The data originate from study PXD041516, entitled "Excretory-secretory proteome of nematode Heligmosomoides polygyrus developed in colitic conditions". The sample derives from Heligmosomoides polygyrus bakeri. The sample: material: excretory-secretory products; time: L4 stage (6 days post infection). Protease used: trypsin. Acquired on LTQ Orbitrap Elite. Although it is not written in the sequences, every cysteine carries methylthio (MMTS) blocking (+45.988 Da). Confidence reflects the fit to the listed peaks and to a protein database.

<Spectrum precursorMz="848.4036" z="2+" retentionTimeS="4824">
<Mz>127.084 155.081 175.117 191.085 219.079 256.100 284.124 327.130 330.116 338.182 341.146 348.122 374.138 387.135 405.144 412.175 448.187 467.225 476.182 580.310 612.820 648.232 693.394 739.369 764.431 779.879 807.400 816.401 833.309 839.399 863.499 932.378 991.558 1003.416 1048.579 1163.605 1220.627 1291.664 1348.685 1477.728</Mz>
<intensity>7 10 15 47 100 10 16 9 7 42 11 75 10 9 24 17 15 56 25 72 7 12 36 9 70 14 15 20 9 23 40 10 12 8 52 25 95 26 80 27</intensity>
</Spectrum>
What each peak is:
155.081  b2-CH4SO
175.117  y1
191.085  a2
219.079  b2
284.124  b3-CH4SO
330.116  b3-H2O
338.182  y2
341.146  b4-CH4SO
348.122  b3
387.135  b4-H2O
405.144  b4
448.187  a5
467.225  y3
476.182  b5
580.310  y4
648.232  b7
693.394  y5
739.369  y14 2+
764.431  y6
816.401  precursor-CH4SO 2+
833.309  b9
839.399  precursor-H2O 2+
863.499  y7
932.378  b10
991.558  y8
1003.416  b11
1048.579  y9
1163.605  y10
1220.627  y11
1291.664  y12
1348.685  y13
1477.728  y14
Peptide: M[Oxidation]AEGAGDGQVAIIEYR, 0.99
Mods: oxidation on M1
Precursor error: -0.4 ppm
Matched intensity: 92%
Source protein: Large ribosomal subunit protein uL10 (HPBE_LOCUS182, A0A183F257)
Protein positions: 474-489
Organism: Heligmosomoides polygyrus
Order taken from the database: M1-A2